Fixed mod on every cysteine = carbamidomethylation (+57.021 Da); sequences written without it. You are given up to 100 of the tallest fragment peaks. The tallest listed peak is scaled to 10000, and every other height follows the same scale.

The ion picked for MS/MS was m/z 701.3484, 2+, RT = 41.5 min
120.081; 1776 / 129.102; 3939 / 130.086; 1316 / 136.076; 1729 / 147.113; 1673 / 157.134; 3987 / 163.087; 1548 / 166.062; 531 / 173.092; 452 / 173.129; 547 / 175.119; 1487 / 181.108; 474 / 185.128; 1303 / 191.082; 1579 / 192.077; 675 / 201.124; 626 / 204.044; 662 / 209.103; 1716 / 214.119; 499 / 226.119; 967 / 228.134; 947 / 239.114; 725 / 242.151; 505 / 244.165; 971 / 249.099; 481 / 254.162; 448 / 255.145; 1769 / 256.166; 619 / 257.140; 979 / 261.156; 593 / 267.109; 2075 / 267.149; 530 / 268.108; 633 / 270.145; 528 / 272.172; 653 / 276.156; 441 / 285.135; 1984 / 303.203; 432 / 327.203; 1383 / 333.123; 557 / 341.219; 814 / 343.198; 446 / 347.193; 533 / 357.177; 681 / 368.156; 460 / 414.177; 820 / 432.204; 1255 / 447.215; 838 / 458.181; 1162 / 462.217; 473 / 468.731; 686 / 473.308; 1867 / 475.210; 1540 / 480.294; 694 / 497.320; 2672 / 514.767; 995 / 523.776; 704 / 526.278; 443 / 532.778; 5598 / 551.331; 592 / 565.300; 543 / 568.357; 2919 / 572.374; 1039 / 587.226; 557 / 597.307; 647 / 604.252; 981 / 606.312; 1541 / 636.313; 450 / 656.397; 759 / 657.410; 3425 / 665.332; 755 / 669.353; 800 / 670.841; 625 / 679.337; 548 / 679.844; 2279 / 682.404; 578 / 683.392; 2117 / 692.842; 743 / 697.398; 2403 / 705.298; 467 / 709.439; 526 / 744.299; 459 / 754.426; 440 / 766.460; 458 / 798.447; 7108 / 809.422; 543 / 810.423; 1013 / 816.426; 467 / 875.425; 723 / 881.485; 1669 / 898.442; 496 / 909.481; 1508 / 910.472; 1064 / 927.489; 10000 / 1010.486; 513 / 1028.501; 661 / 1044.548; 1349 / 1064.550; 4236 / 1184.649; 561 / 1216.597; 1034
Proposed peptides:
#1 [Carbamyl]-FFHETEAPRPK | near certain, 99%
Modifications: carbamylation on the N-terminus
Molecular formula: C64H92N18O18
Monoisotopic mass: 1400.6837 Da
Mass error: -1.0 ppm
Intensity explained: 52%
Bonds covered: 9 of 10
Neutral mass: 1400.682 Da
Identified fragments: 147.11 y1 | 244.17 y2 | 497.32 y4 | 568.36 y5 | 697.40 y6 | 798.45 y7 | 927.49 y8 | 1064.55 y9 | 532.78 y9(2+) | 606.31 y10(2+) | 191.08 b1 | 475.21 b3 | 604.25 b4 | 705.30 b5 | 129.10 y1-H2O | 130.09 y1-NH3 | 480.29 y4-NH3 | 551.33 y5-NH3 | 909.48 y8-H2O | 523.78 y9-H2O(2+) | 597.31 y10-H2O(2+) | 163.09 a1 | 447.22 a3 | 692.84 precursor-NH3(2+) | 239.11 internal-HE-CO | 249.10 internal-HE-H2O | 254.16 internal-PR | 257.14 internal-FH-CO | 267.11 internal-HE | 285.14 internal-FH | 368.16 internal-HET | 414.18 internal-FHE | 120.08 imm(F)

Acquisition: The sample comes from Homo sapiens. Conditions of this sample: clinical group: histologically normal; time: adult; material: CD4+ T cells; extract: basic reversed-phase peptide fractionation; method: basic reversed-phase fractionation, LTQ Orbitrap Elite; fraction: 04. The peptides result from digestion with trypsin. Method used for fragmentation: HCD.